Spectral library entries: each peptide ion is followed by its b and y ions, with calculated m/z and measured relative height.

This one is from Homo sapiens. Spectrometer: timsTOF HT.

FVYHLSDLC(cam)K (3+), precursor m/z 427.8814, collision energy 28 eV
307.143 30 y2
420.228 53 y3
436.718 100 y7^2+
518.250 81 y8^2+
535.254 28 y4
567.784 67 y9^2+
622.286 71 y5
735.371 63 y6
747.382 26 b6
872.429 55 y7

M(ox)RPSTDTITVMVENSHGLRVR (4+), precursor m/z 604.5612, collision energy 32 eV
304.144 44 b2
352.655 61 b6^2+
401.197 15 b3
403.179 58 b7^2+
412.746 23 y7^2+
459.721 18 b8^2+
469.768 30 y8^2+
488.229 28 b4
510.245 29 b9^2+
534.289 53 y9^2+
543.373 33 y4
583.823 51 y10^2+
589.276 18 b5
600.394 8 y5
649.343 43 y11^2+
698.878 21 y12^2+
704.303 25 b6
737.453 16 y6
749.401 100 y13^2+
805.351 20 b7
805.943 18 y14^2+
856.467 43 y15^2+
918.435 16 b8
938.528 8 y8
1019.483 17 b9
1118.551 19 b10

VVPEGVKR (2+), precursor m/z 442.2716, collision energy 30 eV
303.214 7 y2
402.282 9 y3
425.239 15 b4
459.304 39 y4
588.346 30 y5
685.399 100 y6

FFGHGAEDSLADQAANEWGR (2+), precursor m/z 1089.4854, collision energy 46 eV
418.220 49 y3
489.224 51 b4
546.246 37 b5
617.283 43 b6
661.305 48 y5
732.342 100 y6
746.326 98 b7
803.379 58 y7
861.353 79 b8
931.438 74 y8
1046.465 83 y9
1061.469 49 b10
1117.502 39 y10
1247.533 31 b12
1375.591 33 b13
1446.628 40 b14
1561.688 48 y14
1689.746 39 y16

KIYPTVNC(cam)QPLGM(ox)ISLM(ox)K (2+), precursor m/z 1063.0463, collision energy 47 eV
405.250 100 b3
494.264 93 y4
702.419 81 b6
976.492 80 b8
1021.542 50 y9
1104.551 80 b9

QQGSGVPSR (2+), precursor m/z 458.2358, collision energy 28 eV
359.204 100 y3
458.272 49 y4
515.294 38 y5
602.326 30 y6
659.347 49 y7

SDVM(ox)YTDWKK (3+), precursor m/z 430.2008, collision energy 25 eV
275.208 92 y2
420.716 27 y6^2+
449.170 77 b4
461.287 97 y3
494.234 87 y7^2+
576.314 70 y4
677.362 100 y5
840.425 66 y6
987.460 43 y7

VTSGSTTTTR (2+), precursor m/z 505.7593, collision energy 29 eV
377.214 19 y3
432.209 7 b5
478.262 14 y4
579.310 18 y5
666.342 35 y6
723.363 50 y7
810.395 100 y8
836.400 4 b9
911.443 22 y9

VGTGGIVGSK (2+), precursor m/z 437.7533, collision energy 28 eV
234.145 8 y2
291.166 24 y3
315.166 12 b4
372.188 5 b5
390.235 32 y4
503.319 37 y5
560.340 30 y6
584.340 8 b7
617.362 100 y7
718.409 53 y8
728.394 11 b9
775.431 69 y9

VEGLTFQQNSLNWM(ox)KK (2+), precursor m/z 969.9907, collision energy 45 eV
286.140 65 b3
422.243 41 y3
500.271 100 b5
608.323 84 y4
647.340 62 b6
722.365 31 y5
775.398 65 b7
835.449 59 y6
903.457 41 b8
1036.524 70 y8
1331.659 67 b12

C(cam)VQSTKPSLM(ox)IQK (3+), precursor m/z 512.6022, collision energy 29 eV
260.106 25 b2
388.255 38 y3
416.733 69 y7^2+
475.197 31 b4
480.781 89 y8^2+
501.258 70 b9^2+
535.291 27 y4
574.776 57 b10^2+
574.821 100 y10^2+
576.245 20 b5
638.850 66 y11^2+
648.375 25 y5
688.384 35 y12^2+
832.460 54 y7
1148.634 29 y10